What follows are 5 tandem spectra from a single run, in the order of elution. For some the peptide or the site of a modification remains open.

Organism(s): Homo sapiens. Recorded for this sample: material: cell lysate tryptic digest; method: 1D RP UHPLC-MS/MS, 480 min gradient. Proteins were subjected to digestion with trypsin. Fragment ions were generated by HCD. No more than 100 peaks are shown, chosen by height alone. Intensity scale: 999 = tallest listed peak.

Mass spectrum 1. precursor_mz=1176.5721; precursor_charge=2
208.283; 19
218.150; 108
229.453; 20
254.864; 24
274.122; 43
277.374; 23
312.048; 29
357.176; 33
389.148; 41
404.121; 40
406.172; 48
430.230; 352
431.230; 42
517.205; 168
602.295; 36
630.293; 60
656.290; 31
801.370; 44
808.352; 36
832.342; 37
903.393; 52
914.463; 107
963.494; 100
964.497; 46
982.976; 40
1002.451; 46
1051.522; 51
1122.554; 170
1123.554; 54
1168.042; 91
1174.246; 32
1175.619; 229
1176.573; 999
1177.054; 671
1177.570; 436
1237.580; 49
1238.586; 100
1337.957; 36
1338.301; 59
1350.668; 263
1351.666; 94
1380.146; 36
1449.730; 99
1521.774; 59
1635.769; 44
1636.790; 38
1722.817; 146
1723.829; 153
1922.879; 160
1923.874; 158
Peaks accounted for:
ion	m/z
y2	218.150
y4	430.230
y7	801.370
y8	914.463
y9	1051.522
y10	1122.554
y11	1237.580
y12	1350.668
y13	1449.730
y15	1635.769
y16	1722.817
b2	274.122
b3	389.148
b4	517.205
b5	630.293
b7	832.342
b8	903.393
b9	1002.451
b17	1922.879
y6-NH3	656.290
a5	602.295
parent-NH3^2	1168.042
int(DQI)	357.176
int(C[Carbamidomethyl]DQ)	404.121
y4 iso1	431.230
y10 iso1	1123.554
y12 iso1	1351.666
y16 iso1	1723.829
b17 iso1	1923.874
Sequence: IC[Carbamidomethyl]DQISDAVLDAHLQQDPDAK [high]
Calculated monoisotopic mass: 2351.1063 Da
Observed mass: 2351.130 Da

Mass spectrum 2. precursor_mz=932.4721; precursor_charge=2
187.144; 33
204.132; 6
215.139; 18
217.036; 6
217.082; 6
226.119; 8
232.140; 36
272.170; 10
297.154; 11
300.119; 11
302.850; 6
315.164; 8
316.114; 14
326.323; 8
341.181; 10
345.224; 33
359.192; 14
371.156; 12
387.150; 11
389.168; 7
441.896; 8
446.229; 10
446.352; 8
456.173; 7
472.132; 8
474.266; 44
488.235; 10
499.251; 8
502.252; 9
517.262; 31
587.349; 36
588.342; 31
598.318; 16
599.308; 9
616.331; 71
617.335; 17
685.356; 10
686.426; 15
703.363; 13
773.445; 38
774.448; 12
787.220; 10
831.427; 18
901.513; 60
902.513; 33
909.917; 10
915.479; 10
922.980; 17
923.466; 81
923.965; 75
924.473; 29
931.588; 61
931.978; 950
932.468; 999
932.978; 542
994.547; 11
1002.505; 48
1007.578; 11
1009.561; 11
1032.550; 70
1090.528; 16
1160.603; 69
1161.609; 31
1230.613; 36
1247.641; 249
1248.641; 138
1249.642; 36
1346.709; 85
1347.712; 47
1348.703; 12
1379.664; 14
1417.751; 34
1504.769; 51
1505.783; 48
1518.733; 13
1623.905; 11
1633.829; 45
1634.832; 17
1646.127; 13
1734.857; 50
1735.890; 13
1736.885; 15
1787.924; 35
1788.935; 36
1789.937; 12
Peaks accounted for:
ion	m/z
y2	232.140
y3	345.224
y4	474.266
y5	587.349
y6	686.426
y7	773.445
y8	901.513
y9	1032.550
y10	1160.603
y11	1247.641
y12	1346.709
y13	1417.751
y14	1504.769
y15	1633.829
y16	1734.857
b3	359.192
b4	446.229
b5	517.262
b6	616.331
b7	703.363
b8	831.427
b10	1090.528
b14	1518.733
y11-NH3	1230.613
b3-H2O	341.181
b5-H2O	499.251
b6-H2O	598.318
b6-NH3	599.308
b7-H2O	685.356
parent-H2O^2	922.980
parent-NH3^2	923.466
int(ES)	217.082
int(VSQ-H2O)	297.154
int(VSQ)	315.164
int(TESA)	389.168
b6 iso1	617.335
y7 iso1	774.448
y8 iso1	902.513
parent-NH3^2 iso1	923.965
parent-NH3^2 iso2	924.473
y10 iso1	1161.609
y11 iso1	1248.641
y11 iso2	1249.642
y12 iso1	1347.712
y14 iso1	1505.783
y15 iso1	1634.832
Sequence: KTESAVSQMQSVIELGR picked at isotope +1 [high]
Calculated monoisotopic mass: 1861.9568 Da
Observed mass: 1862.930 Da (M+1 peak)

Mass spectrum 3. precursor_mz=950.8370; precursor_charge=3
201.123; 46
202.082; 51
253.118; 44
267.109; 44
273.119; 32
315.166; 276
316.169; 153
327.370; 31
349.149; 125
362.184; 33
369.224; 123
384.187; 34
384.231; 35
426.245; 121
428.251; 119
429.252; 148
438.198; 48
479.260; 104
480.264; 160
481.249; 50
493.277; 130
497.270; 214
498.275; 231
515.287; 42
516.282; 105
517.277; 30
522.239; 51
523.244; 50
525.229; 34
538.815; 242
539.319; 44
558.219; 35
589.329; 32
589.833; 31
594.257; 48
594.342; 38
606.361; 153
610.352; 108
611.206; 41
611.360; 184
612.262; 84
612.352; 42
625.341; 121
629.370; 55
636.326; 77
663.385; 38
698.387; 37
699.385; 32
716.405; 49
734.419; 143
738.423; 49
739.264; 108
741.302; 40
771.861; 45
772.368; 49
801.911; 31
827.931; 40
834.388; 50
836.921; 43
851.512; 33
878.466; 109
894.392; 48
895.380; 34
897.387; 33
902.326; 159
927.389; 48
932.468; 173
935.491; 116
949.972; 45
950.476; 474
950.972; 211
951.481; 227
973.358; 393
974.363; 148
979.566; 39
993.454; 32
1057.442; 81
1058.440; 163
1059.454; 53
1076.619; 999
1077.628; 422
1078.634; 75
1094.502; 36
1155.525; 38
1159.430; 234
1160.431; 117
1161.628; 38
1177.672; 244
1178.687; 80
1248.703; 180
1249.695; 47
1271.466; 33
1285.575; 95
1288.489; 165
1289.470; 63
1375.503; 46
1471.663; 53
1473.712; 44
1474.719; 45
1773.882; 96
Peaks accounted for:
ion	m/z
y3	369.224
y4	426.245
y6	625.341
y7	738.423
y8	851.512
y10	979.566
y11	1076.619
y11^2	538.815
y12	1177.672
y13	1248.703
b2	267.109
b4	493.277
b5	606.361
b6	663.385
b7	734.419
b9	878.466
b10	935.491
b18^2	836.921
b19	1773.882
b3-H2O	362.184
b7-H2O	716.405
int(GSG)	202.082
int(GAGS)	273.119
y11^2 iso1	539.319
y11 iso1	1077.628
y11 iso2	1078.634
y13 iso1	1249.695
Sequence: HELLLGAGSGPGAGQQQATPGALLQAGPPR picked at isotope +1 [moderate] or HELLLGAGSGPGAGQQ[Deamidated]QATPGALLQAGPPR [very low] or HELLLGAGSGPGAGQ[Deamidated]QQATPGALLQAGPPR [very low]
Observed mass: 2849.489 Da (M+1 peak)

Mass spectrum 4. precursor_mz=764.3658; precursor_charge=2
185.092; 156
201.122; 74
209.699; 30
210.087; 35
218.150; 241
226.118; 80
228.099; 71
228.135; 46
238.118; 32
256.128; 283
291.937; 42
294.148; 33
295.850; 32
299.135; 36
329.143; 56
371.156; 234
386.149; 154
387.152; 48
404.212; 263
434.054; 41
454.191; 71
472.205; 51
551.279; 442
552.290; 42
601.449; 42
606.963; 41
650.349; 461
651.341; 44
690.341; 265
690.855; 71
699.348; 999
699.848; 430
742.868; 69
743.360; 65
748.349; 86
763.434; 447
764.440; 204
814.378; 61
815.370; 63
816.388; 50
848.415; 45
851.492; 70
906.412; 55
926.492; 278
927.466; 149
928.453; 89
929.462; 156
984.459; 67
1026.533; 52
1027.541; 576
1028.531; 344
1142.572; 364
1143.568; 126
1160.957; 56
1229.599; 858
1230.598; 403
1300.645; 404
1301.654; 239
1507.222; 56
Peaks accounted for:
ion	m/z
y2	218.150
y4	404.212
y5	551.279
y6	650.349
y8	926.492
y9	1027.541
y10	1142.572
y11	1229.599
y12	1300.645
y13^2	699.348
b2	228.099
b3	299.135
y2-NH3	201.122
y13-H2O^2	690.341
b2-H2O	210.087
int(PAS-H2O)	238.118
int(PAS)	256.128
int(PASD)	371.156
int(PASDT)	472.205
y13^2 iso1	699.848
y10 iso1	1143.568
y11 iso1	1230.598
y12 iso1	1301.654
Sequence: [Carbamyl]-SPASDTYIVFGEAK [very high]
Calculated monoisotopic mass: 1526.7253 Da
Observed mass: 1526.717 Da

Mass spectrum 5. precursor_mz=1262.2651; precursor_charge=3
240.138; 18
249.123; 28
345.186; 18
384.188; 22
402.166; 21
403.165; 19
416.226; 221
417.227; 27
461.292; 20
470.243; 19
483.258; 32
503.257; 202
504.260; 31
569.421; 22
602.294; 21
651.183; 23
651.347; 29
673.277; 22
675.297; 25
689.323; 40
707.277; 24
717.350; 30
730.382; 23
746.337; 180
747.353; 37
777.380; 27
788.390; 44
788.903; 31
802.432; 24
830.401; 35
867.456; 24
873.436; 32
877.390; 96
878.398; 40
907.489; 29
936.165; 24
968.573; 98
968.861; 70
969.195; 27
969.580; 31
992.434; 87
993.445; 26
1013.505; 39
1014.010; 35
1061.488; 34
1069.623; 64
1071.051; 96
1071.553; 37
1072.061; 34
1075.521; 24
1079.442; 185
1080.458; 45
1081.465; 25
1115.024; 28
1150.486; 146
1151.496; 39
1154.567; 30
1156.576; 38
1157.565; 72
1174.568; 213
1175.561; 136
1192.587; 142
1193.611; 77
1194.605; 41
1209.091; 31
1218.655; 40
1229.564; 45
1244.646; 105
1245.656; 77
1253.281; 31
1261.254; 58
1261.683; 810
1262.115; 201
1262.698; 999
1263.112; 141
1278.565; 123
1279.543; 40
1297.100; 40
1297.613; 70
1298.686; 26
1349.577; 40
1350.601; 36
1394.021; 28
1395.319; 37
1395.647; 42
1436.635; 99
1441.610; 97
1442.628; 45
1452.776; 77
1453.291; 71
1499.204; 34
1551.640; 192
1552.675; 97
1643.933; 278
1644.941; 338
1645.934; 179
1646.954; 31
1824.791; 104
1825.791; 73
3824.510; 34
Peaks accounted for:
ion	m/z
y4	416.226
y5	503.257
y7	689.323
y8	746.337
y9	877.390
y11	1079.442
y12	1150.486
y14	1349.577
y14^2	675.297
y15	1436.635
y16	1551.640
y19	1824.791
b8	777.380
b12	1192.587
b3-H2O	240.138
b11-H2O	1061.488
b12-H2O	1174.568
int(PTNA)	384.188
int(DSAQ)	402.166
int(PTNAV)	483.258
y4 iso1	417.227
y5 iso1	504.260
y9 iso1	878.398
y12 iso1	1151.496
y19 iso1	1825.791
Sequence: SAVSPSTFNTSIPTNAVSVVSSVDSAQASDMGGESPGSR picked at isotope +1 [moderate] or SAVSPSTFNTSIPTN[Deamidated]AVSVVSSVDSAQASDMGGESPGSR [very low]
Either deamidation, or the instrument picked a heavier isotope.
Observed mass: 3783.773 Da (M+1 peak)